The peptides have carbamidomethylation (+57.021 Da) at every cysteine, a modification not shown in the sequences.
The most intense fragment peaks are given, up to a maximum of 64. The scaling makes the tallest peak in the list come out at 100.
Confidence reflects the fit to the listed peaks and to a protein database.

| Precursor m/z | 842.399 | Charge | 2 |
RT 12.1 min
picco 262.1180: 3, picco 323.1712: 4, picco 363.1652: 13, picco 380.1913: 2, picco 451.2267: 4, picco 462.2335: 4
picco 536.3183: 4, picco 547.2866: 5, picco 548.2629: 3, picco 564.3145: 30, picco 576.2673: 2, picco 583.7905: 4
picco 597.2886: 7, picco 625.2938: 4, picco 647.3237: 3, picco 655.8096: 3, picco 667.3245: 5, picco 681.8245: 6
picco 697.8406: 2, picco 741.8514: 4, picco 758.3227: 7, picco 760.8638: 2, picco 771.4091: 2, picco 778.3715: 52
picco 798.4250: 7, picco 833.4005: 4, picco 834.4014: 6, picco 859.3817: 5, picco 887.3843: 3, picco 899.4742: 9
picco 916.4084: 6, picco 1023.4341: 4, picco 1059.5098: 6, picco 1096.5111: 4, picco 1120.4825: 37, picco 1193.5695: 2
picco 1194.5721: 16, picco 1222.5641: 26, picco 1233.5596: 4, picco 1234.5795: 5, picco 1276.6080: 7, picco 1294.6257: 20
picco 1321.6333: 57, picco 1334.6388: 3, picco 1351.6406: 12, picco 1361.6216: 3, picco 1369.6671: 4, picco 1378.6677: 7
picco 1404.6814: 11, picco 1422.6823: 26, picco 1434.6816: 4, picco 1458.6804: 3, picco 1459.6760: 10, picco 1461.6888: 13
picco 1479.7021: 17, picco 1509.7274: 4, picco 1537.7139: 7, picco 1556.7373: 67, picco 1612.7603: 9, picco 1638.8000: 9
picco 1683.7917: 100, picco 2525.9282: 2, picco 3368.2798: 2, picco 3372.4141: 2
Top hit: AGPPQIPHTCYVTGW - 99%
Modifications: only the fixed ones
Elemental formula: C77H110N20O21S
Calculated monoisotopic mass: 1682.7875 Da
Explained intensity: 68%
Bonds covered: 14 of 14
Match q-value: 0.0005
Protein match: Acrosin (Acr, P23578)
Protein positions: 169-183
Taxon: Mus musculus
Cleavage: one end was not made by the enzyme
Order not shown by the fragments: none
Fragment ions: 262.1180 y2, 323.1712 b4, 363.1652 y3, 380.1913 internal-GPPQ, 451.2267 b5, 462.2335 y4, 536.3183 a6, 547.2866 b6-NH3, 564.3145 b6, 625.2938 y5, 758.3227 internal-PHTCYV, 778.3715 y13^2, 798.4250 b8, 833.4005 precursor-H2O^2, 899.4742 b9, 1023.4341 y8, 1059.5098 b10, 1120.4825 y9, 1194.5721 a11, 1222.5641 b11, 1233.5596 y10, 1321.6333 b12, 1361.6216 y11, 1404.6814 b13-H2O, 1422.6823 b13, 1458.6804 y12, 1461.6888 b14-H2O, 1479.7021 b14, 1537.7139 y13-H2O, 1612.7603 y14, 1683.7917 precursor

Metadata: The biological source of the sample is Mus musculus. Conditions of this sample: material: sperm; genotype: wild type; extract: urea lysate, trypsin digest. Enzyme: trypsin. Instrument for these spectra: timsTOF Pro.